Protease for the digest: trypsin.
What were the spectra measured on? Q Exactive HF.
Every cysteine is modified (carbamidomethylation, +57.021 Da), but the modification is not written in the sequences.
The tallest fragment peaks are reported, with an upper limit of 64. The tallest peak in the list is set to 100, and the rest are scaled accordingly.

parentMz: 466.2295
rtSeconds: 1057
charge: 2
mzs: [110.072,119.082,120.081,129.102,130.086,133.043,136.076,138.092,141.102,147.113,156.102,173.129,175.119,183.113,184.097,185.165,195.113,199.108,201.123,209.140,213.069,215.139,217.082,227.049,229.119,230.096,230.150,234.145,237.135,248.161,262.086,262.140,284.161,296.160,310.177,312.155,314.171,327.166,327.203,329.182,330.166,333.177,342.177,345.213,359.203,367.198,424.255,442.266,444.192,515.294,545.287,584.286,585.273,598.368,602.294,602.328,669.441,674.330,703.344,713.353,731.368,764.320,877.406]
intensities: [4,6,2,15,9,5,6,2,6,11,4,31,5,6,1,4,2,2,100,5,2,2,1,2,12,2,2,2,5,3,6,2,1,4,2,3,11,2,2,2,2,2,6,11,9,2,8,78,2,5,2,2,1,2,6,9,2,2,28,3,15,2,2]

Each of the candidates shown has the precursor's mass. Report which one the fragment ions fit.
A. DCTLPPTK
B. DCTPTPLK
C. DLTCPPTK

C, which is DLTCPPTK.

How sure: 99%
Peak assignments: y1+ 147.113, y2+ 248.161, y3+ 345.213, y4+ 442.266, y5+ 602.294, y6+ 703.344, b2+ 229.119, b3+ 330.166, y1-H2O+ 129.102, y1-NH3+ 130.086, y2-H2O+ 230.150, y3-H2O+ 327.203, y4-H2O+ 424.255, y5-H2O+ 584.286, y5-NH3+ 585.273, b3-H2O+ 312.155, a2+ 201.123, int PP 195.113, int PT 199.108, int LT 215.139, int TC 262.086, int PPT 296.160, immonium C(cam) 133.043